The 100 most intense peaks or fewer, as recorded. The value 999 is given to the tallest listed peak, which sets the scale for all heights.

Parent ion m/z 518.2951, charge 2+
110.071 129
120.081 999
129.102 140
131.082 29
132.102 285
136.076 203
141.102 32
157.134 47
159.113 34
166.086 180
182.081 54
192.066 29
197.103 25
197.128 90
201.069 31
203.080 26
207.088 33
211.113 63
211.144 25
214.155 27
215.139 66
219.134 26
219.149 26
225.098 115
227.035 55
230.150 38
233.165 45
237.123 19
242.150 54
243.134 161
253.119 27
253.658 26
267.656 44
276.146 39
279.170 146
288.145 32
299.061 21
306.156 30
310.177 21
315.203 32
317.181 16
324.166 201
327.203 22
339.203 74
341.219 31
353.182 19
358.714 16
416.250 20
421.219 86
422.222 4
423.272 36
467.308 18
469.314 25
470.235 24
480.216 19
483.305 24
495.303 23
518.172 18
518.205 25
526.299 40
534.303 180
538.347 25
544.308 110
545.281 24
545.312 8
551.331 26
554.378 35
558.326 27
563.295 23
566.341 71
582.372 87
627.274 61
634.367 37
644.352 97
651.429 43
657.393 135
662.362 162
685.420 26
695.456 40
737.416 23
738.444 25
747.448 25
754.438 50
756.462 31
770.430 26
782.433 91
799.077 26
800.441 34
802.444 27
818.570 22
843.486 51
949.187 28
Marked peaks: 132.102 = y1, 225.098 = b2, 324.166 = b3, 421.219 = b4, 211.113 = b4^2, 534.303 = b5, 267.656 = b5^2, 662.362 = b6, 243.134 = y2-18, 207.088 = b2-18, 306.156 = b3-18, 644.352 = b6-18, 197.103 = a2, 634.367 = a6, 339.203 = int PLQ, 110.071 = imm H, 422.222 = b4 iso1
Top candidate: HSVPLQLEL (prob. 99%)
Modified residues: none
Formula: C47H78N12O14
Share of listed intensity explained: 29%
Taxon: Homo sapiens

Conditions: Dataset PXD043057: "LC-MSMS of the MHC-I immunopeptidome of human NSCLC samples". Origin (species): Homo sapiens. Experimental condition: material: lung tumor tissue; clinical group: non-small cell lung carcinoma; extract: MHC class I immunoprecipitation (W6/32), eluted peptides. No protease digestion was performed before the peptides were measured. Instrument: orbitrap.